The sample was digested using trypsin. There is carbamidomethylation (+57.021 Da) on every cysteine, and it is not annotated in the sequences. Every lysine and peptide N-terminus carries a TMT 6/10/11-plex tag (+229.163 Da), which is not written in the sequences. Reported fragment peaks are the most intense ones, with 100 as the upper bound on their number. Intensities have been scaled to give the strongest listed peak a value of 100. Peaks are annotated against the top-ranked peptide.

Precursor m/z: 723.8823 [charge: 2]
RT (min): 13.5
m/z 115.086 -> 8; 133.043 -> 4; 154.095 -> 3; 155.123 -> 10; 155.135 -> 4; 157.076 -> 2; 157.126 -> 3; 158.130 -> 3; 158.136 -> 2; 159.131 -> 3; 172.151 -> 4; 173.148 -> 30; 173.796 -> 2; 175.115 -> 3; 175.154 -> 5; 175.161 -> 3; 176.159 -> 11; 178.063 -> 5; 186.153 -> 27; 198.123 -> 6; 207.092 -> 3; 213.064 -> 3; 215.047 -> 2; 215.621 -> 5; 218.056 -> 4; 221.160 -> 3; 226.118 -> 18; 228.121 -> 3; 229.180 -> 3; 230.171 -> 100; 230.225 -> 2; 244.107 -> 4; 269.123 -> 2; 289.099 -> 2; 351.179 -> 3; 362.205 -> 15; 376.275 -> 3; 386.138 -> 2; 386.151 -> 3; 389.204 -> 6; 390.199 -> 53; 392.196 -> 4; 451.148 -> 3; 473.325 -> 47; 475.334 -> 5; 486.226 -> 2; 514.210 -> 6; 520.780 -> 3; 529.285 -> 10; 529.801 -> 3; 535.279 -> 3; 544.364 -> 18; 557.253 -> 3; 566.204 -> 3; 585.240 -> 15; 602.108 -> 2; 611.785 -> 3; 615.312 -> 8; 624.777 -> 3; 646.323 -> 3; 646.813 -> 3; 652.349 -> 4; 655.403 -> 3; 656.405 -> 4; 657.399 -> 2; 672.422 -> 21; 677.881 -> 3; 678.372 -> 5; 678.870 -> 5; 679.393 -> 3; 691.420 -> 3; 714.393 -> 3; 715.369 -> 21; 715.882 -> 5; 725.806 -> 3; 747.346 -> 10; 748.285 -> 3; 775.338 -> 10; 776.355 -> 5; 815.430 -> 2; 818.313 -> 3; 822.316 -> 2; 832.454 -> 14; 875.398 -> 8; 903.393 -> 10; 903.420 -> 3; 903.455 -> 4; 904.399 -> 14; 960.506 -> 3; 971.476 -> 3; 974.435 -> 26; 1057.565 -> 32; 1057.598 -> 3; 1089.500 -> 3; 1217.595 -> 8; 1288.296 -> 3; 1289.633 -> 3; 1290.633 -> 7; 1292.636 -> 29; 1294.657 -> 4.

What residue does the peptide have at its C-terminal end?
The residue is lysine (K).

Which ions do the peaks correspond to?
* 376.275 = y1 +K
* 473.325 = y2 +P
* 544.364 = y3 +A
* 672.422 = y4 +Q
* 832.454 = y5 +C
* 960.506 = y6 +Q
* 1057.565 = y7 +P
* 529.285 = y7^2
* 390.199 = b1 +C
* 615.312 = b3 +PQ
* 775.338 = b4 +C
* 903.393 = b5 +Q
* 974.435 = b6 +A
* 655.403 = y4-NH3
* 815.430 = y5-NH3
* 520.780 = y7-NH3^2
* 362.205 = a1
* 747.346 = a4
* 875.398 = a5
* 715.369 = p-NH3^2
* 386.151 = int PQC
* 585.240 = int PQCQA
* 133.043 = immonium C(cam)
* 230.171 = tag ion

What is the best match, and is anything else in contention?
  CPQCQAPK - 99%